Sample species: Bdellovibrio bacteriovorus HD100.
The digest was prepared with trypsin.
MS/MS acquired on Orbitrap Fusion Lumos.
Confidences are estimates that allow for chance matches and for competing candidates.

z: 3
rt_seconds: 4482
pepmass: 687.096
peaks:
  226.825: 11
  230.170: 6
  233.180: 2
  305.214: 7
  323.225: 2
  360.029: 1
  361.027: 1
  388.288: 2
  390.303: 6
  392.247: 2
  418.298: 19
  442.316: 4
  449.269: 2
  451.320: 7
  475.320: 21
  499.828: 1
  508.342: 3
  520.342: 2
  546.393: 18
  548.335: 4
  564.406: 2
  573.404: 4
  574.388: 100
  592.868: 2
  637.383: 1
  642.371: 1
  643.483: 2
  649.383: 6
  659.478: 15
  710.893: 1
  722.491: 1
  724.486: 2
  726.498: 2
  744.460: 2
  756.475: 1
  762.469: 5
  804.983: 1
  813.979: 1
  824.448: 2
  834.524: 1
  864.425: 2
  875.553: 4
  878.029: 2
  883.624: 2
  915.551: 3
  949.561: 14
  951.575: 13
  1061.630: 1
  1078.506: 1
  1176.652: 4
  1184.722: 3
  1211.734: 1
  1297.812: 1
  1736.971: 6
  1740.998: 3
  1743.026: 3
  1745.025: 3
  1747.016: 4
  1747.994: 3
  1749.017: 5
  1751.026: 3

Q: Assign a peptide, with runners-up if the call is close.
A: [+304.2071]-SGVTLLWDK[+304.2071]K[+304.2071] (0.99)

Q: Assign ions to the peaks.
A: [(305.214, "intact tag"), (392.247, "b1"), (442.316, "y2++"), (449.269, "b2"), (451.320, "y1"), (499.828, "y3++"), (520.342, "a3"), (548.335, "b3"), (592.868, "y4++"), (649.383, "b4"), (744.460, "b5-H2O"), (756.475, "y7++"), (762.469, "b5"), (804.983, "b9++"), (834.524, "y9++"), (875.553, "b6"), (883.624, "y2"), (1061.630, "b7"), (1176.652, "b8"), (1184.722, "y4"), (1297.812, "y5")]

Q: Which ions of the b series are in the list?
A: b1, b2, b3, b4, b5, b6, b7, b8 and b9.

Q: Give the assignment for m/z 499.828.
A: The m/z 499.828 peak is y3++, meaning the last 3 residues (DKK), charge 2+.

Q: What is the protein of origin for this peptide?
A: DNA 3'-5' helicase (Bd3139, Q6MIL6), residues 748 to 757.

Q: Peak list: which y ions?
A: y1, y2, y3, y4, y5, y7 and y9.